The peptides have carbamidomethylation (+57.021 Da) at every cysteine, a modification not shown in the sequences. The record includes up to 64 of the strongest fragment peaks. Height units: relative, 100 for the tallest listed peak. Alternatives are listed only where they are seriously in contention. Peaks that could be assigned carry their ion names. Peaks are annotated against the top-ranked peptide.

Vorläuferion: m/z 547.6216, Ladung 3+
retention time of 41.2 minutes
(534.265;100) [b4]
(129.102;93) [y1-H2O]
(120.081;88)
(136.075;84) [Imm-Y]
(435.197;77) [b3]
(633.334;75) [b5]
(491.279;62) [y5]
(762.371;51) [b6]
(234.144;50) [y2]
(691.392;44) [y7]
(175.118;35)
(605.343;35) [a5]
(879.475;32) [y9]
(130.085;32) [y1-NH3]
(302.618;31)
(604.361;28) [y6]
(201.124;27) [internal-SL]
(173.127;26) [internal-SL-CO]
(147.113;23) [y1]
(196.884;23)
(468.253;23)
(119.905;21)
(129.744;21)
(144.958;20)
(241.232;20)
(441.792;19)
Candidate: RYDVVESTSLGSLSK
Conf.: very strong
PTMs: none
Chemical formula: C70H117N19O26
Calculated monoisotopic mass: 1639.8417 Da
Error: +0.8 ppm
Explained intensity: 74%
Bond coverage: 9 of 14
Protein's organism: Aspergillus brasiliensis
Observed mass: 1639.843 Da

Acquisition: The sample originates from Aspergillus brasiliensis CBS 101740. Recorded for this sample: strain: CBS 101740; material: conidia; treatment: untreated control; dose: 0 J/cm2. Proteins were digested with trypsin. Run on Q Exactive HF.